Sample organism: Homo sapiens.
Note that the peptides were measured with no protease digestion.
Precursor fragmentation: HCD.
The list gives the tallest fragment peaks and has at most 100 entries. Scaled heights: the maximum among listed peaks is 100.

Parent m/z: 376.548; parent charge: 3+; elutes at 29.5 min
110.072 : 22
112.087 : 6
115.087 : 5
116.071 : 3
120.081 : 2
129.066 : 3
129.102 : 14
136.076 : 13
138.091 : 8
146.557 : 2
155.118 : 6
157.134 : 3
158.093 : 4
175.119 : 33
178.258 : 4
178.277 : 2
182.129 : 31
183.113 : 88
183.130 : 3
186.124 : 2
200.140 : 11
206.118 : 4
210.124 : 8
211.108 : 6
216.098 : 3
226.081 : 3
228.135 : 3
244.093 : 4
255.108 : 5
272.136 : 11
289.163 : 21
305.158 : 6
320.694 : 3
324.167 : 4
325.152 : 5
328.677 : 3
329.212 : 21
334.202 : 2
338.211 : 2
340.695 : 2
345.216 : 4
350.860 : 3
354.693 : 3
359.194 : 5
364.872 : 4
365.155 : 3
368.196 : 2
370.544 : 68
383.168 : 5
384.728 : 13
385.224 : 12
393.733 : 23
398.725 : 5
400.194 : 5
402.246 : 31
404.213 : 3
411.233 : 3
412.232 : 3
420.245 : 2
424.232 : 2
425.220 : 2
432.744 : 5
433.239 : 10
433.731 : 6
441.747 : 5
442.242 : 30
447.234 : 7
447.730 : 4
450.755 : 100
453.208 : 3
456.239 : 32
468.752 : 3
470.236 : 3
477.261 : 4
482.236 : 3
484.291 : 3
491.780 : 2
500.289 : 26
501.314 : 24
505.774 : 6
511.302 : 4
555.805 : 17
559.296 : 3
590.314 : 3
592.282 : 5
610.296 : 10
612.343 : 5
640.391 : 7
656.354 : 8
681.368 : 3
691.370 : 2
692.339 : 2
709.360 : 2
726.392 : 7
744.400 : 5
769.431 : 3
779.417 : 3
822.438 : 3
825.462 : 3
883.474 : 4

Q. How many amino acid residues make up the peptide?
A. The peptide has 9 residues.

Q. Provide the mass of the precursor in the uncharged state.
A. Neutral mass: 1126.622 Da; formula: (m/z − 1.00728) × 3.

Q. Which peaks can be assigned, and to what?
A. y1 +R 175.119; y2 +N 289.163; y3 +L 402.246; y4 +V 501.314; y5(2+) +R 329.212; y6(2+) +E 393.733; y7(2+) +N 450.755; y8(2+) +V 500.289; b2 +QV 228.135; b6 726.392; b7(2+) +L 420.245; b8(2+) +N 477.261; y1-NH3 158.093; y2-NH3 272.136; y3-NH3 385.224; y4-NH3 484.291; y5-NH3 640.391; y6-NH3 769.431; y6-H2O(2+) 384.728; y7-NH3 883.474; y7-H2O(2+) 441.747; y7-NH3(2+) 442.242; y8-NH3(2+) 491.780; b2-H2O 210.124; b2-NH3 211.108; b3-H2O 324.167; b3-NH3 325.152; b4-H2O 453.208; b5-NH3 610.296; b5-H2O(2+) 305.158; b6-NH3 709.360; b6-H2O(2+) 354.693; b7-H2O(2+) 411.233; b8-NH3(2+) 468.752; a2 200.140; prec-H2O(3+) 370.544; internal NE-CO 216.098; internal NE-H2O 226.081; internal NE 244.093; internal NER 400.194; immonium R-NH3 112.087

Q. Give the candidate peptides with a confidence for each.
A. QVNERVLNR - high